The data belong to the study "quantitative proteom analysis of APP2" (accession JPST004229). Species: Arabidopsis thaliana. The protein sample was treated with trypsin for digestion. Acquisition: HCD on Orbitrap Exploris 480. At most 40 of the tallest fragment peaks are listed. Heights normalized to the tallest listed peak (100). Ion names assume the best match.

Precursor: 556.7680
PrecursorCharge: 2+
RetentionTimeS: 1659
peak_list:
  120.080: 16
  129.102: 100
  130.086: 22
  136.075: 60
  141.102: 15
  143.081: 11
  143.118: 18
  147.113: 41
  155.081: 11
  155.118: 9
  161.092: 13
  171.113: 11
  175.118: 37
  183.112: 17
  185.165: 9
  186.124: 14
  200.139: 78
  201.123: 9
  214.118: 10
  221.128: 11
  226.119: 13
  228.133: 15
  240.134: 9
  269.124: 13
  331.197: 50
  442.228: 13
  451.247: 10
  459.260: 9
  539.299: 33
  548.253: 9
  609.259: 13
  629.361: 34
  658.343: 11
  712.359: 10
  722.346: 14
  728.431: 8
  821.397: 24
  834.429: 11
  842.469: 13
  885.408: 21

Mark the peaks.
147.113 = y1 | 609.259 = y5 | 722.346 = y6 | 885.408 = y7 | 228.133 = b2 | 129.102 = y1-18 | 130.086 = y1-17 | 658.343 = y6-64 | 200.139 = a2 | 548.253 = precursor-17^2 | 136.075 = Imm-Y

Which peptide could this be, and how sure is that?
#1 NLYIM(ox)DAEK [very strong]
Apparently also in the isolation window: EKVNGTTVNVGIQPSK, 3+, precursor 557.64. Ions: 331.197 = y3 | 459.260 = y4 | 629.361 = y6 | 728.431 = y7